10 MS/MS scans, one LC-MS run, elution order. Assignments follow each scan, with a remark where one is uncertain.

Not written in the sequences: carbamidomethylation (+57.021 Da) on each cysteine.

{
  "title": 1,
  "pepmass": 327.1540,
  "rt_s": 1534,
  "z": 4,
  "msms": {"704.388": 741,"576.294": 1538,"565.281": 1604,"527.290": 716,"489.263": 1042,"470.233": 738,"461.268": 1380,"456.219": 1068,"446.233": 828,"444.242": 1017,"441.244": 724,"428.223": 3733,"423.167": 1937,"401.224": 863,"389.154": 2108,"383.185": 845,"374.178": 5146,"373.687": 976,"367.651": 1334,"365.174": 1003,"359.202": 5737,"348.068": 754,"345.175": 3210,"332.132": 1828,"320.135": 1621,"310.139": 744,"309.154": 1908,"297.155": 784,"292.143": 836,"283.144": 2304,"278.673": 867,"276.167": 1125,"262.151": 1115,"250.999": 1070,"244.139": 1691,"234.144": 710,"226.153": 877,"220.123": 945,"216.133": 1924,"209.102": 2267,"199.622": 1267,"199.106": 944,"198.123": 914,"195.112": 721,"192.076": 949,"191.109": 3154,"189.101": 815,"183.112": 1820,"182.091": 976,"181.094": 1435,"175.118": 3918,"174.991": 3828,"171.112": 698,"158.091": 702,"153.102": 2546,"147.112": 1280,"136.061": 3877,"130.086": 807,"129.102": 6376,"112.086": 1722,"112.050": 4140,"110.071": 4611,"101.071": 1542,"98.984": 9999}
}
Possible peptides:
* KSEVQAHS(+79.97)PSR - 0.99
Modifications: phosphorylation on S8 | Calculated mass: 1304.5874 Da | Protein match: Microtubule-associated protein (Map2, A0A8I6GHK9) | Precursor neutral mass: 1304.587 Da | Residues whose order the peaks leave open: K1-S2, H7-S8
Annotated peaks:
101.071 immonium Q
110.071 immonium H
112.086 immonium R-17
158.091 y1-17
175.118 y1
198.123 b2-18
199.106 b2-17
216.133 b2
244.139 y2-18
262.151 y2
283.144 y5-98(2+)
332.132 y5(2+)
345.175 b3
359.202 y3
367.651 y6(2+)
423.167 y7-17(2+)
428.223 y4-98
444.242 b4
565.281 y5-98

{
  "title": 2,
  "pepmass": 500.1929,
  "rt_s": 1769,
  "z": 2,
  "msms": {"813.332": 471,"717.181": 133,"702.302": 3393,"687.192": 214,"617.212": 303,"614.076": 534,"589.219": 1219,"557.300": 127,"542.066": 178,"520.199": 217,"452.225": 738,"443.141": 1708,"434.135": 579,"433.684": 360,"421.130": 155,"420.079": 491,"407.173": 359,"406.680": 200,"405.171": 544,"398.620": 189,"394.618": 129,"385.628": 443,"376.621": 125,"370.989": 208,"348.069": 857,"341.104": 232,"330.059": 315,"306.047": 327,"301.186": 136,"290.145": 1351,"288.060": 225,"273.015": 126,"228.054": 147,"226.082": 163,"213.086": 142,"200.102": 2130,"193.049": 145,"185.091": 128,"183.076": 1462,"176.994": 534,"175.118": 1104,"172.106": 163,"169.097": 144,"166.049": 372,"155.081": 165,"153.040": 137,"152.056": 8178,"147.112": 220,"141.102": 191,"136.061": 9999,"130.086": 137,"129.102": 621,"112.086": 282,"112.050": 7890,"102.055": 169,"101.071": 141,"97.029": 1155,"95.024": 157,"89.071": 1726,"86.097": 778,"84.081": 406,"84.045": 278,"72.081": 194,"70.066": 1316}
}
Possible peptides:
* AQLS(+79.97)DDDR - 0.99
Modifications: phosphorylation on S4 | Calculated mass: 998.3706 Da | Protein match: RNA polymerase-associated protein LEO1 (Leo1, Q641X2) | Precursor neutral mass: 998.371 Da | Residues whose order the peaks leave open: A1-Q2
Annotated peaks:
84.045 immonium Q-17
86.097 immonium L/I
101.071 immonium Q
112.086 immonium R-17
172.106 a2
175.118 y1
183.076 b2-17
200.102 b2
290.145 y2
405.171 y3
520.199 y4
589.219 y5-98
687.192 y5
702.302 y6-98

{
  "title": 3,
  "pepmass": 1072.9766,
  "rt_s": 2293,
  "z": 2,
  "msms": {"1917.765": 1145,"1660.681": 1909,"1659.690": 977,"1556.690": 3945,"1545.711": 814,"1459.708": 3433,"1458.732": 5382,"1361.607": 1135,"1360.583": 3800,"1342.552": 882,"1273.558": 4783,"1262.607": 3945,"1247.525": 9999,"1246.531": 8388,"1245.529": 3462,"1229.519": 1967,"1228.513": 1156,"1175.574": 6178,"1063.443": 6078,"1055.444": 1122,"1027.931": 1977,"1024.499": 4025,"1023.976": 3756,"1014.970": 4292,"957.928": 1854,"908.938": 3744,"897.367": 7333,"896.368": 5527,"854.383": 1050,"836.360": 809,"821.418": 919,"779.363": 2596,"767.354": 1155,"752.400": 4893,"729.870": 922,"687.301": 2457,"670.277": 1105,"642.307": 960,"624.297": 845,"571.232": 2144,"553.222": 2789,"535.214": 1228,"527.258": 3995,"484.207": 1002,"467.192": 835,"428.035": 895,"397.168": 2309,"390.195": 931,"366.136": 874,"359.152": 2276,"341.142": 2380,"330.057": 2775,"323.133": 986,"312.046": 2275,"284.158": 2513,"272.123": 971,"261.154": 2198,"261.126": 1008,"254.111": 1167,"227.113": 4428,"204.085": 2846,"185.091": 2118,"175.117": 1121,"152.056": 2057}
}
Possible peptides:
* ETPSSSPVSPQES(+79.97)PKHENK - 0.99
Modifications: phosphorylation on S13 | Calculated mass: 2143.9423 Da | Precursor neutral mass: 2143.939 Da | Residues whose order the peaks leave open: E1-T2, P3-S6, P7-V8, P10-S13, P14-K15, N18-K19
Annotated peaks:
254.111 int. PSS-18
261.154 y2
272.123 int. PSS
284.158 int. SPV
359.152 int. PSSS
390.195 y3
397.168 b4-18
484.207 b5-18
527.258 y4
571.232 b6-18
729.870 y13-98(2+)
752.400 y6
767.354 b8-18
821.418 y7-98
854.383 b9-18
908.938 y17-98(2+)
957.928 y17(2+)
1023.976 p-98(2+)
1175.574 y10-98
1262.607 y11-98
1273.558 y10
1342.552 y11-18
1360.583 y11
1458.732 y13-98
1556.690 y13

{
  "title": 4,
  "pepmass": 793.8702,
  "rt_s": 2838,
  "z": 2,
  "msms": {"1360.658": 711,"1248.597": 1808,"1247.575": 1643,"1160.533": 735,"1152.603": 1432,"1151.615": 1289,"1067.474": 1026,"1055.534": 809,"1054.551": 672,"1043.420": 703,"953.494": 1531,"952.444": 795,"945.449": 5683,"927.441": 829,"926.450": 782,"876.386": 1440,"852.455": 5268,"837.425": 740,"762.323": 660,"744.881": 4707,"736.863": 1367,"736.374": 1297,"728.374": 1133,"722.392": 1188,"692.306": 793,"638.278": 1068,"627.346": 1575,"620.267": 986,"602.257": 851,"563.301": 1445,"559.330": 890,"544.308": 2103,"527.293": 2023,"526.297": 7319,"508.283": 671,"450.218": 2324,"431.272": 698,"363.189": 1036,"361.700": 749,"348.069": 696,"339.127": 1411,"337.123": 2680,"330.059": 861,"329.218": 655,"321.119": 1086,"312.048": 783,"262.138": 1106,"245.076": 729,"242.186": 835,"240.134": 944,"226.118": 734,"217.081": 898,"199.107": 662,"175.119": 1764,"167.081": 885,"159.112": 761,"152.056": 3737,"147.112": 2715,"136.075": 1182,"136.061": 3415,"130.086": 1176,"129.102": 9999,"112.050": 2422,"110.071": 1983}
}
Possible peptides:
* KLSSQPS(+79.97)TDISTDK - 0.75
* KLSSQPST(+79.97)DISTDK - 0.20
The doubt is over which residue is modified.
Precursor neutral mass: 1585.726 Da
Annotated peaks under the best match:
129.102 y1-18
130.086 y1-17
147.112 y1
242.186 b2
262.138 y2
329.218 b3
363.189 y3
450.218 y4
526.297 b5-18
544.308 b5
563.301 y5
744.881 p-98(2+)
926.450 b9-98
945.449 y9-98
1043.420 y9
1160.533 y11-98
1247.575 y12-98
1360.658 y13-98

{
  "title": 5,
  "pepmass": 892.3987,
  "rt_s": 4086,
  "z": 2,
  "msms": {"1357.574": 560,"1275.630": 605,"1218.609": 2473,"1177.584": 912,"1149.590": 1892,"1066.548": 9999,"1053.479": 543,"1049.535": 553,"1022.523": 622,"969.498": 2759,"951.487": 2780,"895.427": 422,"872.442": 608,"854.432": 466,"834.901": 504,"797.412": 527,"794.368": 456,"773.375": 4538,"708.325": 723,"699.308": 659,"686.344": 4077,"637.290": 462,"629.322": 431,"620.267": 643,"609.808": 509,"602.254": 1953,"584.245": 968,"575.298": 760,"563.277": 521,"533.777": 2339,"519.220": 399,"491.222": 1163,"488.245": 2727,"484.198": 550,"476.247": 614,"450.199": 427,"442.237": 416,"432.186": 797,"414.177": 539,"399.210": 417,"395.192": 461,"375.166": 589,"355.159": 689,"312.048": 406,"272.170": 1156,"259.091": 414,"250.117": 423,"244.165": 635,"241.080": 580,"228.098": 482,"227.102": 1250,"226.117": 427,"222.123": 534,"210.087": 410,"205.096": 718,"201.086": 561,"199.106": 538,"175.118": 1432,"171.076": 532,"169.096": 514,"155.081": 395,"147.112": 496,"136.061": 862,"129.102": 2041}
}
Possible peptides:
* FGSTGST(+79.97)PPVSPTPSER - 0.98
Modifications: phosphorylation on T7 | Calculated mass: 1782.7826 Da | Precursor neutral mass: 1782.783 Da | Residues whose order the peaks leave open: F1-G2, S3-G5, S6-T7, P12-T13, P14-E16
Annotated peaks:
175.118 y1
199.106 int. PT
205.096 b2
375.166 b4-18
432.186 b5-18
450.199 b5
476.247 y9-18(2+)
488.245 y4
519.220 b6-18
533.777 y10(2+)
575.298 y11-98(2+)
620.267 b7-98
686.344 y6
773.375 y7
854.432 y8-18
872.442 y8
951.487 y9-18
969.498 y9
1066.548 y10
1149.590 y11-98

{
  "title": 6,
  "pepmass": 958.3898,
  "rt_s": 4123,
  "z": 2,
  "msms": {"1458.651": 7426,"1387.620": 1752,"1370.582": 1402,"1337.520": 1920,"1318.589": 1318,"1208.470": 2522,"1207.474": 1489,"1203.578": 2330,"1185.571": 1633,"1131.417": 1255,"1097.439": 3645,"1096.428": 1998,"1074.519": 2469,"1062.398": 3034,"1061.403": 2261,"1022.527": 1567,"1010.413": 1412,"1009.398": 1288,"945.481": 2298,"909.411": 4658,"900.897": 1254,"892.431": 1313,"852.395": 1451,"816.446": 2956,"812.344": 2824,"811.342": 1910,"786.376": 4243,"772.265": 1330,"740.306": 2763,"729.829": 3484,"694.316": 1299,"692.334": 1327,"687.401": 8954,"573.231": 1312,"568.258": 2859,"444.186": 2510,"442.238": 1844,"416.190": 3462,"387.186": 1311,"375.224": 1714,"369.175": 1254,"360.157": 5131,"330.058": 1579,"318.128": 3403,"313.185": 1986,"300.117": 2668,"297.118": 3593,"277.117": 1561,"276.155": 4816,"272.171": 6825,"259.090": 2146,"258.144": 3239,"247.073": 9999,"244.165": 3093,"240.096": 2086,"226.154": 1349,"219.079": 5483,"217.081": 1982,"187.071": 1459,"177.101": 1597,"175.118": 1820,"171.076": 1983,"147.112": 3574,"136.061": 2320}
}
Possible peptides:
* DMLAS(+79.97)DEEEEPSKVEK - 0.90
Modifications: phosphorylation on S5 | Calculated mass: 1914.7806 Da | Protein match: Nexilin (Nexn, Q9Z2J4) | Precursor neutral mass: 1914.765 Da | Residues whose order the peaks leave open: A4-S5, P11-K13
Annotated peaks:
147.112 y1
219.079 a2
247.073 b2
258.144 y2-18
259.090 int. EE
276.155 y2
313.185 int. PSK
360.157 b3
375.224 y3
687.401 y6
694.316 y12-98(2+)
729.829 y13-98(2+)
786.376 y14-98(2+)
816.446 y7
900.897 y15(2+)
909.411 p-98(2+)
945.481 y8
1074.519 y9
1131.417 b10-98
1185.571 y10-18
1203.578 y10
1318.589 y11
1387.620 y12-98
1458.651 y13-98

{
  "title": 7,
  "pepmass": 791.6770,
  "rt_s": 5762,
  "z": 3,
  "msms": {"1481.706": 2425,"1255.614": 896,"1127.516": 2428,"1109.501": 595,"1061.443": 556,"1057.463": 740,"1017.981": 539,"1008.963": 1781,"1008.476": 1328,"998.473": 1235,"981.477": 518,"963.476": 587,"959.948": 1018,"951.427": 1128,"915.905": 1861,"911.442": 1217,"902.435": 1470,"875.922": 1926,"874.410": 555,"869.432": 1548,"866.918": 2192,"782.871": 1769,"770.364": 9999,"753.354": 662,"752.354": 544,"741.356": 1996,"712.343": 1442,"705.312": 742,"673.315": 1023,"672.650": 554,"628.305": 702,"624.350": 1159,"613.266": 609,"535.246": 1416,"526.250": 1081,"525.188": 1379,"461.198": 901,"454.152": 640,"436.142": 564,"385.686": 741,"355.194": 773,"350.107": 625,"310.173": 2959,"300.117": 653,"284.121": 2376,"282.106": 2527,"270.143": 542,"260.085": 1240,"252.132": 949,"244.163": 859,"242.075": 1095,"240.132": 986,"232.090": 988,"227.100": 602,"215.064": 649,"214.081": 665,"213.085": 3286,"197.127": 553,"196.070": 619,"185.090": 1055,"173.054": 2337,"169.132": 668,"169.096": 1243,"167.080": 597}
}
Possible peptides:
* DGSPDAPAT(+79.97)PEKEEVPFSEYK - 0.99
Modifications: phosphorylation on T9 | Calculated mass: 2372.0097 Da | Protein match: Microtubule-associated protein 2 (Map2, P15146) | Precursor neutral mass: 2372.009 Da | Residues whose order the peaks leave open: D1-G2, P4-D5, P7-T9, P10-E11, S18-E19, Y20-K21
Annotated peaks:
167.080 int. SP-18
169.096 int. AP
169.132 int. VP-28
173.054 b2
185.090 int. SP
197.127 int. VP
213.085 int. PD
227.100 int. PE
232.090 a3
240.132 int. APA
242.075 b3-18
260.085 b3
282.106 int. SPD-18
284.121 int. PDA
300.117 int. SPD
310.173 y2
350.107 int. PAT(+79.97)
355.194 int. PEK
385.686 y6(2+)
454.152 b5-18
461.198 int. PFSE
525.188 b6-18
526.250 y4
628.305 y10(2+)
673.315 y5
705.312 y18(3+)
712.343 int. PEKEEV
741.356 y12(2+)
752.354 y6-18
770.364 y6
782.871 y13-98(2+)
866.918 y15-98(2+)
869.432 y7
902.435 y16-98(2+)
915.905 y15(2+)
951.427 y16(2+)
959.948 y17-98(2+)
998.473 y8
1008.476 y18-98(2+)
1057.463 y18(2+)
1109.501 y9-18
1127.516 y9
1255.614 y10
1481.706 y12

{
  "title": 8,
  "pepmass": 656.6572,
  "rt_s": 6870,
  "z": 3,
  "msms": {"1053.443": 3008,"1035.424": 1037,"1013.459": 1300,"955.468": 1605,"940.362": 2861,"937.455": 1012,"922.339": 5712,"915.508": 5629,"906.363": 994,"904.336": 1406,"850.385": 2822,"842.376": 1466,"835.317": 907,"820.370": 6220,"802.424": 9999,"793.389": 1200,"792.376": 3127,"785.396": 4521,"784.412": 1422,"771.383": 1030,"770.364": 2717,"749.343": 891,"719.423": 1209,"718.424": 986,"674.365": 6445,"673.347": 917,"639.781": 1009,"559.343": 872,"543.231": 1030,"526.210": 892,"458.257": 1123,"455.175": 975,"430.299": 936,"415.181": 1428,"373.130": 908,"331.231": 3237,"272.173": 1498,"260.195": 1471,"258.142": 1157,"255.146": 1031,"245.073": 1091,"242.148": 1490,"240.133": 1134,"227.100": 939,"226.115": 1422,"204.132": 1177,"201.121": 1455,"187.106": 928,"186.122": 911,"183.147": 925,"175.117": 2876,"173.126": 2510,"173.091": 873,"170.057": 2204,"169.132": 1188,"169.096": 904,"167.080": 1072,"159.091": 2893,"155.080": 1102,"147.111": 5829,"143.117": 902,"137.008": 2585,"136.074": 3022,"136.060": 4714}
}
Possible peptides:
* KETS(+79.97)PETSLIQDEVALK - 0.80
* KET(+79.97)SPETSLIQDEVALK - 0.15
The doubt is over which residue is modified.
Protein match: Microtubule-associated protein 2 (Map2, P15146) | Precursor neutral mass: 1966.950 Da
Annotated peaks under the best match:
147.111 y1
173.126 int. SL-28
201.121 int. SL
227.100 int. PE
240.133 b2-18
242.148 int. IQ
245.073 int. DE
258.142 b2
260.195 y2
331.231 y3
373.130 int. QDE
415.181 int. PETS
430.299 y4
458.257 y8(2+)
559.343 y5
674.365 y6
784.412 y7-18
785.396 y7-17
802.424 y7
835.317 b7-18
842.376 b8-98
915.508 y8
922.339 b8-18
940.362 b8
955.468 b9-98
1035.424 b9-18
1053.443 b9

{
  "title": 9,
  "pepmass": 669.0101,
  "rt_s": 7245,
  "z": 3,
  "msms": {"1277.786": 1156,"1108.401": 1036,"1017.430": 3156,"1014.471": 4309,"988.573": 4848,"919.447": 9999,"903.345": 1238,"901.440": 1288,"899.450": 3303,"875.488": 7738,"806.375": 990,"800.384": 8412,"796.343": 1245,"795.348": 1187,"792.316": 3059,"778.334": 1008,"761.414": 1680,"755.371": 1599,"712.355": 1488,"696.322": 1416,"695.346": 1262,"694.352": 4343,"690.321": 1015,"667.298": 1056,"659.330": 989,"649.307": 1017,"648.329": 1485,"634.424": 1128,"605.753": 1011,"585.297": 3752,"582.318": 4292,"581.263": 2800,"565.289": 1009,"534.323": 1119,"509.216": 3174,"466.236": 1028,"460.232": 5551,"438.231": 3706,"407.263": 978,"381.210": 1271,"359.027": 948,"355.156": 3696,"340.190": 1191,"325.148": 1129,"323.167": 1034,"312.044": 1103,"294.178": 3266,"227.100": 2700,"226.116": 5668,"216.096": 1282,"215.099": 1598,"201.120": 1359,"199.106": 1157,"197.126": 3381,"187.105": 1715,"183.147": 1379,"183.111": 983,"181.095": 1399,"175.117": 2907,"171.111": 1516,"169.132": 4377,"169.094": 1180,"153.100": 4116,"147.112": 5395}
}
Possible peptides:
* KVPEQPPVLPQLDS(+79.97)QHL - 0.90
Modifications: phosphorylation on S14 | Calculated mass: 2004.0081 Da | Protein match: Nucleobindin-1 (Nucb1, Q63083) | Precursor neutral mass: 2004.008 Da | Residues whose order the peaks leave open: K1-Q5, P7-V8, P10-Q11, L12-L17
Annotated peaks:
294.178 int. PPV
323.167 int. QPP
340.190 b6(2+)
355.156 int. PEQ
407.263 int. PPVL
460.232 y8-98(2+)
466.236 y4-98
509.216 y8(2+)
565.289 b5-17
581.263 y5-98
582.318 b5
648.329 int. PEQPPV
694.352 y6-98
712.355 y12(2+)
792.316 y6
875.488 b8
903.345 y7-17
919.447 y8-98
988.573 b9
1017.430 y8

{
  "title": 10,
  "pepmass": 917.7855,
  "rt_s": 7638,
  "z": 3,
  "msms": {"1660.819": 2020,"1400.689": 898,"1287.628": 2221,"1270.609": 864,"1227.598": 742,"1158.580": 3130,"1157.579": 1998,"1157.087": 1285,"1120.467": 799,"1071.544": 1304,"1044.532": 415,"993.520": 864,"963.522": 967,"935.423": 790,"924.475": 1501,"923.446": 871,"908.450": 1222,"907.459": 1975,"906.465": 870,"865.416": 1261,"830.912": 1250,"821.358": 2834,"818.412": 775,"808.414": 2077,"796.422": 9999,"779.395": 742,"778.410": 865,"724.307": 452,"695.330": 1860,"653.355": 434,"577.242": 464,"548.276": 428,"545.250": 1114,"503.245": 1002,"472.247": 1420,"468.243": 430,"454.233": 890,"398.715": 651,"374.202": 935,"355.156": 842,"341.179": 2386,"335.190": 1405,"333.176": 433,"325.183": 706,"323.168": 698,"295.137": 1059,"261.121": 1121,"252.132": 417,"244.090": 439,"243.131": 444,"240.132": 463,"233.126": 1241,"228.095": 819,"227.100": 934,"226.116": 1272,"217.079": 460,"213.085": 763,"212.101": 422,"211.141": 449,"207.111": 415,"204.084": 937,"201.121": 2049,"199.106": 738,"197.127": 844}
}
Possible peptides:
* LSAS(+79.97)PQELGKPYLESFQPNLHSTK - 0.98
Modifications: phosphorylation on S4 | Calculated mass: 2750.3317 Da | Protein match: Reticulon-4 (Rtn4, Q9JK11) | Precursor neutral mass: 2750.335 Da | Residues whose order the peaks leave open: L1-S2, A3-S4, P5-Q6, E7-K10, P11-L13, P18-L20, S22-K24
Annotated peaks:
201.121 b2
212.101 int. PN
217.079 int. ES
226.116 int. PQ
233.126 int. PY-28
243.131 int. EL
261.121 int. PY
325.183 int. PNL
335.190 y3
341.179 b4-98
355.156 int. PQE
374.202 int. PYL
398.715 y7(2+)
454.233 y4-18
468.243 int. PQEL
472.247 y4
503.245 int. PYLE
653.355 int. PQELGK
695.330 b7-98
778.410 y7-18
779.395 y7-17
796.422 y7
808.414 b8-98
830.912 y14(2+)
906.465 y8-18
907.459 y8-17
924.475 y8
993.520 b10-98
1044.532 y18(2+)
1071.544 y9
1157.087 y20(2+)
1157.579 y20(2+) iso1
1158.580 y10
1287.628 y11
1660.819 y14

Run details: Species listed for the study: Macaca mulatta and Rattus norvegicus. Heat-stable (boiled, high salt, beta-mercaptoethanol) brain lysate; DTT or TCEP reduction, iodoacetamide alkylation, trypsin digestion, C18 desalting; total or TiO2-enriched phosphopeptides; nanoAcquity C18 140 min gradient, Q Exactive Plus, top-20 DDA HCD. Digestion: trypsin.